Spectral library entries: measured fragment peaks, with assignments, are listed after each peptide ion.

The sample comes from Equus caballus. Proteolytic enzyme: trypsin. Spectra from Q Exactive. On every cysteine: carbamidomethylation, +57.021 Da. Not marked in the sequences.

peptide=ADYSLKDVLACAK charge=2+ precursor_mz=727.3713
130.065:72;
130.087:184 <y1-NH3>;
133.043:155 <immonium C(cam)>;
136.076:999 <immonium Y>;
141.066:122;
147.113:205 <y1>;
155.118:44;
159.077:62 <a2>;
159.092:49;
173.129:77;
175.119:177;
187.071:158 <b2>;
195.077:73;
199.181:75;
200.139:68 <y2-H2O>;
201.124:49 <y2-NH3>;
204.080:46 <int. AC-CO>;
212.103:59;
215.103:46 <int. DV>;
218.150:255 <y2>;
223.108:63 <int. YS-CO>;
232.075:103 <int. AC>;
233.092:83 <int. YS-H2O>;
242.187:58 <int. LK>;
244.129:40 <int. KD>;
251.103:159 <int. YS>;
251.151:38;
254.150:40;
279.098:45 <int. DY>;
299.062:41;
303.113:36 <int. ACA>;
328.187:73 <int. DVL>;
345.160:57 <int. LAC>;
346.177:44;
348.119:89 <int. DYS-H2O>;
350.135:107 <b3>;
366.130:42 <int. DYS>;
369.177:67;
378.181:315 <y3>;
392.146:49;
399.223:70 <int. DVLA>;
419.156:218 <b4-H2O>;
428.262:378;
437.167:122 <b4>;
444.218:69;
449.218:311 <y4>;
456.283:65 <int. LKDV>;
472.288:122;
527.320:75;
532.241:36 <b5-H2O>;
562.303:199 <y5>;
661.370:132 <y6>;
687.350:41;
709.316:61;
758.384:50 <y7-H2O>;
775.363:35 <b7-H2O>;
776.398:290 <y7>;
793.371:84 <b7>;
892.442:85 <b8>;
904.493:245 <y8>;
1005.521:34 <b9>;
1017.577:74 <y9>;
1076.559:38 <b10>;
1104.608:78 <y10>
Posterior probability: 99%

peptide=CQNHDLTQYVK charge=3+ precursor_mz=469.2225
130.087:571 <y1-NH3>;
133.043:304 <a1>;
136.076:999 <immonium Y>;
143.118:65;
144.011:136;
147.113:615 <y1>;
161.038:104;
175.119:70;
178.065:278;
181.061:111;
186.124:100;
187.144:49;
195.077:42;
198.087:49;
198.124:65;
201.124:98;
203.139:121;
209.092:49;
212.103:55 <int. TQ-H2O>;
217.082:89;
226.119:438;
228.171:42 <y2-H2O>;
230.114:338 <int. TQ>;
235.083:80;
235.144:130;
245.077:75;
246.124:41;
246.181:255 <y2>;
247.108:58;
252.110:123 <int. NH>;
253.093:73 <int. HD>;
256.606:50;
264.134:63 <int. QY-CO>;
272.070:71 <b2-NH3>;
274.119:67;
289.096:123 <b2>;
292.129:65 <int. QY>;
340.197:46;
363.141:68;
367.137:98 <int. NHD>;
370.954:64;
391.198:57 <int. QYV>;
393.177:154 <int. TQY>;
403.139:70 <b3>;
409.245:218 <y3>;
478.169:135;
519.293:57 <y4-H2O>;
520.276:148 <y4-NH3>;
523.170:45 <b4-NH3>;
537.303:71 <y4>;
540.200:41 <b4>;
563.259:43;
591.252:51;
621.173:131;
638.199:197 <b5-NH3>;
638.351:167 <y5>;
655.225:199 <b5>;
674.291:43;
751.435:57 <y6>;
768.310:69 <b6>;
834.321:50;
851.344:115 <b7-H2O>;
866.465:66 <y7>;
869.356:43 <b7>
Posterior probability: 99%

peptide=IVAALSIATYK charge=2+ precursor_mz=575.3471
130.087:52 <y1-NH3>;
136.076:83 <immonium Y>;
143.082:34 <int. AA>;
143.118:43 <int. VA-CO>;
147.113:111 <y1>;
157.134:30 <int. AL-CO>;
171.113:63 <int. VA>;
173.092:16 <int. AT>;
173.129:53 <int. LS-CO>;
175.119:39;
183.113:15 <int. LS-H2O>;
185.129:37 <int. AL>;
185.165:999 <a2>;
201.123:72 <int. LS>;
211.144:29;
213.160:428 <b2>;
237.124:40;
239.175:17;
242.150:65 <int. VAA>;
249.160:16;
254.150:48 <int. ALS-H2O>;
256.166:73 <int. AAL>;
268.165:20 <int. IAT-H2O>;
272.160:57 <int. ALS>;
284.197:138 <b3>;
286.176:15 <int. IAT>;
292.166:20 <y2-H2O>;
296.197:21;
310.176:101 <y2>;
318.145:21;
325.187:141;
327.239:28 <a4>;
331.198:36;
337.187:19;
343.198:86 <int. AALS>;
355.198:43;
355.234:30 <b4>;
367.234:18;
373.209:30 <int. SIAT>;
385.245:15 <int. ALSI>;
396.224:49;
408.225:20;
411.224:162 <y3>;
414.235:18;
424.254:18;
426.236:27;
428.285:21;
438.271:64;
456.282:23;
464.251:44 <y4-H2O>;
479.263:16;
482.261:162 <y4>;
497.273:34;
509.309:17;
518.261:18;
595.348:53 <y5>;
610.356:25;
682.377:130 <y6>;
795.461:72 <y7>;
866.498:72 <y8>;
892.419:25;
919.529:19 <y9-H2O>;
937.538:180 <y9>;
1036.613:20 <y10>
Posterior probability: 99%